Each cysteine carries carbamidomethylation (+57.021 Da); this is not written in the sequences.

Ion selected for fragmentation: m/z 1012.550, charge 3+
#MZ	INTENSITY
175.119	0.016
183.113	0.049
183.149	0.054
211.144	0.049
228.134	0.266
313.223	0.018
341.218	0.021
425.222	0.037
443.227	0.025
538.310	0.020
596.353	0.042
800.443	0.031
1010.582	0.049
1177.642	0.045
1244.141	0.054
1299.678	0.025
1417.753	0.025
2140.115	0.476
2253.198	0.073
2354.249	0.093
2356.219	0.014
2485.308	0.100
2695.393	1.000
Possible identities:
#1 GAVLPIMTIPWARPDMYLPLGFPPQVR (prob. 90%)
PTMs: none; Theoretical neutral mass: 3034.6289 Da; Intensity explained: 92%; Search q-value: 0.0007; Source protein: Calpain, putative cysteine peptidase, Clan CA, family C2, putative (TB927.1.2120, Q4GZ09); Order not shown by the fragments: G1-V3, P10-D15, M16-L18, P19-L20, G21-F22, P23-V26
Assigned peaks:
* 175.119 = y(1)+
* 183.149 = int(LP-CO)
* 211.144 = int(LP)
* 228.134 = b(3)+
* 313.223 = a(4)+
* 341.218 = b(4)+
* 596.353 = y(5)+
* 800.443 = y(7)+
* 1010.582 = y(9)+
* 1177.642 = y(20)++
* 1299.678 = y(22)++
* 1417.753 = y(12)+
* 2140.115 = y(18)+
* 2253.198 = y(19)+
* 2354.249 = y(20)+
* 2485.308 = y(21)+
* 2695.393 = y(23)+

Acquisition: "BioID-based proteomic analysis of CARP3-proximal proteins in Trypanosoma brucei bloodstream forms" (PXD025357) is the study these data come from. The origin of the sample is Trypanosoma brucei. Conditions of this sample: material: cells; time: bloodstream form. The protease used was trypsin. Instrument for these spectra: Q Exactive. Where isotope peaks gave a fragment's charge, it was converted to its singly charged m/z.